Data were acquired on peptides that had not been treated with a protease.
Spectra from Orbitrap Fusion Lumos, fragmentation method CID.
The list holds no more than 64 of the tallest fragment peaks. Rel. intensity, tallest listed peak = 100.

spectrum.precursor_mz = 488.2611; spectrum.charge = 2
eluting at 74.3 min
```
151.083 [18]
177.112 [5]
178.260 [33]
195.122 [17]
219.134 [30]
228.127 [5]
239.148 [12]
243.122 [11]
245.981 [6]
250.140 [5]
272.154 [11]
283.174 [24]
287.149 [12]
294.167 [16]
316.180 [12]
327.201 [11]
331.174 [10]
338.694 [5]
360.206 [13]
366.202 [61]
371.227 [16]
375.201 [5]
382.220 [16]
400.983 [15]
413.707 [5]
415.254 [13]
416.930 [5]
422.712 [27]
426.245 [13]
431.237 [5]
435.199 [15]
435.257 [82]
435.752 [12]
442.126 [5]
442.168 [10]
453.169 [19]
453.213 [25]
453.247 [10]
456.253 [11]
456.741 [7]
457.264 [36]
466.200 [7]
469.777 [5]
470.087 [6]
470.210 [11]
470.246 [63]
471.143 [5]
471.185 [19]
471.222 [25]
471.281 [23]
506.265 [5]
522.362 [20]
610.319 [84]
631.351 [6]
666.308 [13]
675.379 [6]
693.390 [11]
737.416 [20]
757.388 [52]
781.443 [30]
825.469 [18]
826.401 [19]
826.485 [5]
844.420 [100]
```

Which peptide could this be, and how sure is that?
LPVNGEFSL
Estimated confidence: 98%

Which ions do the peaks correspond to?
219.134 (y2 +SL); 366.202 (y3 +F); 666.308 (y6 +NGE); 610.319 (b6); 757.388 (b7 +F); 844.420 (b8 +S); 826.401 (b8-H2O)